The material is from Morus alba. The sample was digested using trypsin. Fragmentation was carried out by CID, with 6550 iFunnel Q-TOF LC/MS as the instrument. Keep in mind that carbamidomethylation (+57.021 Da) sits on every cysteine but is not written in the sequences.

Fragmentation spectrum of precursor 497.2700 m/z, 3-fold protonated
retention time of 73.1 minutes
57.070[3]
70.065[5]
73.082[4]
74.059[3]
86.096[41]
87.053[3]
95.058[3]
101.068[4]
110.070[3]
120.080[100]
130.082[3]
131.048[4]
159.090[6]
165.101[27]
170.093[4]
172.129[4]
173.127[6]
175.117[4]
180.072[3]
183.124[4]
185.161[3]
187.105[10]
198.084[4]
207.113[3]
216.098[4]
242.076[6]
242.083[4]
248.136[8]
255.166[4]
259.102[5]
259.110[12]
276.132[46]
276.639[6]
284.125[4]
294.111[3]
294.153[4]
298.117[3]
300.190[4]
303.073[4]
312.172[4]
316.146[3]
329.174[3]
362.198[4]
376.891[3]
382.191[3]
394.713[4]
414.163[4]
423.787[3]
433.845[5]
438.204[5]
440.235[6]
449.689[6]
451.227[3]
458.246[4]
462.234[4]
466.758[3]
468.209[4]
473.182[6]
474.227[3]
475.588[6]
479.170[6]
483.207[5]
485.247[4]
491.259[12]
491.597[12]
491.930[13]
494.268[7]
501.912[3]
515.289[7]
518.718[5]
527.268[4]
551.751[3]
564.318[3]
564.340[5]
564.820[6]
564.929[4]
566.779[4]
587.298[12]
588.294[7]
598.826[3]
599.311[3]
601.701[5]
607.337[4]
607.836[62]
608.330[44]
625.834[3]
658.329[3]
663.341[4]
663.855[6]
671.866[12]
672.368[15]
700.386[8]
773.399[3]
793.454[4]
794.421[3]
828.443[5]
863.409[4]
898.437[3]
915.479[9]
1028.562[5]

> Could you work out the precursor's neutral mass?
1488.788 Da, from (m/z − 1.00728) × 3.

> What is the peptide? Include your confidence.
FQSVISQLFQHR, very high

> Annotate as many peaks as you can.
175.117,y1 +R
312.172,y2 +H
440.235,y3 +Q
587.298,y4 +F
294.153,y4 2+
700.386,y5 +L
828.443,y6 +Q
915.479,y7 +S
458.246,y7 2+
1028.562,y8 +I
564.318,y9 2+ +V
607.836,y10 2+ +S
671.866,y11 2+ +Q
276.132,b2 +FQ
462.234,b4 +SV
898.437,y7-NH3
598.826,y10-H2O 2+
599.311,y10-NH3 2+
663.341,y11-NH3 2+
259.110,b2-NH3
248.136,a2
491.259,p-H2O 3+
491.597,p-NH3 3+
187.105,SV internal
198.084,QS-H2O internal
216.098,QS internal
300.190,SVI internal
86.096,L/I immonium
110.070,H immonium
120.080,F immonium
491.930,p-NH3 3+ 13C
672.368,y11 2+ 13C

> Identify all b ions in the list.
b2 and b4.